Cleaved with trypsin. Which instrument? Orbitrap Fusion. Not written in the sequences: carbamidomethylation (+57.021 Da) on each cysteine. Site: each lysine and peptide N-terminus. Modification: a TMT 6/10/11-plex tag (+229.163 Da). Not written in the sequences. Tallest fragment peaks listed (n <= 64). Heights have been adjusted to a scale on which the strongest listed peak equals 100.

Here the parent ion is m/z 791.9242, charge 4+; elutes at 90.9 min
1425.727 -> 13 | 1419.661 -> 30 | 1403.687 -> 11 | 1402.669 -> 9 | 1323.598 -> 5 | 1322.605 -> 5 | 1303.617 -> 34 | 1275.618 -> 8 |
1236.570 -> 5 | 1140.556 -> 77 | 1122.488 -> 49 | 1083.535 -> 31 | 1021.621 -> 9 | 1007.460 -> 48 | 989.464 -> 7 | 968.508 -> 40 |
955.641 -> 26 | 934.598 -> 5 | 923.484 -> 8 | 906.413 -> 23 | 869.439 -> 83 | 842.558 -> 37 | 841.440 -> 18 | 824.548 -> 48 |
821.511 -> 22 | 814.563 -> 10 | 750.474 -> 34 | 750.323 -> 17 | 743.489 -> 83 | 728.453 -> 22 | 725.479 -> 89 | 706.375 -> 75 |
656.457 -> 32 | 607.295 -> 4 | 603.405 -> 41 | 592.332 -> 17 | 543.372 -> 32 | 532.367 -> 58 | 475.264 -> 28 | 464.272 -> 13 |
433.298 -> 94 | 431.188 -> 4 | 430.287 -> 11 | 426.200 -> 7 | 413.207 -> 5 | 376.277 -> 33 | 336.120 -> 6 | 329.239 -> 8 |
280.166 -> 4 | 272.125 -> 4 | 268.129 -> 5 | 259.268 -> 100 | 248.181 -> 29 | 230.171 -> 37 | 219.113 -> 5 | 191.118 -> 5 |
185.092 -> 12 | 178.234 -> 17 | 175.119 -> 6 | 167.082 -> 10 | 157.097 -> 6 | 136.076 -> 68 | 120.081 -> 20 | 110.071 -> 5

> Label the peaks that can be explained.
376.277 y1+, 433.298 y2+, 532.367 y3+, 603.405 y4+, 750.474 y5+, 821.511 y6+, 934.598 y7+, 1021.621 y8+, 464.272 b2+, 592.332 b3+, 706.375 b4+, 869.439 b5+, 968.508 b6+, 1083.535 b7+, 1140.556 b8+, 1303.617 b9+, 841.440 a5+, 1275.618 a9+, 157.097 int. VG, 167.082 int. PS-H2O, 185.092 int. PS, 191.118 int. AF-CO, 219.113 int. AF, 272.125 int. VDG, 336.120 int. DGY, 120.081 immonium F, 136.076 immonium Y, 230.171 whole tag

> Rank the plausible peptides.
AYQNYVDGYVVATNPSTASIAFAVGK [0.99]

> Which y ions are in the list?
y1, y2, y3, y4, y5, y6, y7 and y8.

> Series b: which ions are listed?
b2, b3, b4, b5, b6, b7, b8 and b9.

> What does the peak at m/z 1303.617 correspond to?
m/z 1303.617 represents b9+, namely the first 9 residues (AYQNYVDGY), charge 1+.

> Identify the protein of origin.
Putative sporulation hydrolase CotR (cotR, O06996), residues 163 to 188.